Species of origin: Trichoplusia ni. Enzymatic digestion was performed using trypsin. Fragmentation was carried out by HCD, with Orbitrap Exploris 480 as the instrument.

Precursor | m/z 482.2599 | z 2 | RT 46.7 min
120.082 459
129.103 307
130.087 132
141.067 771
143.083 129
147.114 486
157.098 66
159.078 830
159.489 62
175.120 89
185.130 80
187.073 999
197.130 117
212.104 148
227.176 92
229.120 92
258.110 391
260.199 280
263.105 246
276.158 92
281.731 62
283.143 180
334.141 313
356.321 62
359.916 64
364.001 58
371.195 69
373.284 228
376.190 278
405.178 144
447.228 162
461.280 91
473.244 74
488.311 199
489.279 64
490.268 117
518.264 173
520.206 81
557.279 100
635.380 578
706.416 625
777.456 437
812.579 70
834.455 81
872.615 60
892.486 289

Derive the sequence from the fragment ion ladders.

The uncharged mass of the precursor at m/z 482.2599 (2+) is 962.505 Da.

Here is the y series, read from the C-terminus and starting from water plus a proton (19.018):
y1 147.114: +128.096 = K
y2 260.199: +113.085 = L/I
y3 373.284: +113.085 = L/I
y4 488.311: +115.027 = D
y5 635.380: +147.069 = F
y6 706.416: +71.036 = A
y7 777.456: +71.040 = A
y8 892.486: +115.030 = D
Remaining mass between the last y ion and MH+: 71.03 = A

Here is the b series, read from the N-terminus and starting from a proton (1.007):
b 187.073: +186.066 = a mass that would fit W, or A + D, or E + G
b 258.110: +71.037 = A

The peptide in the match is ADAAFDLLK, at 962.507 Da by calculation. Telling L from I takes more than these masses.

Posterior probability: 0.99
Peak assignments: 147.114 (y1), 260.199 (y2), 373.284 (y3), 488.311 (y4), 635.380 (y5), 706.416 (y6), 777.456 (y7), 892.486 (y8), 187.073 (b2), 258.110 (b3), 129.103 (y1-H2O), 130.087 (y1-NH3), 159.078 (a2), 143.083 (int. AA), 227.176 (int. LL), 229.120 (int. DL), 263.105 (int. FD), 334.141 (int. AFD), 376.190 (int. FDL), 405.178 (int. DAAF), 447.228 (int. AFDL), 120.082 (immonium F)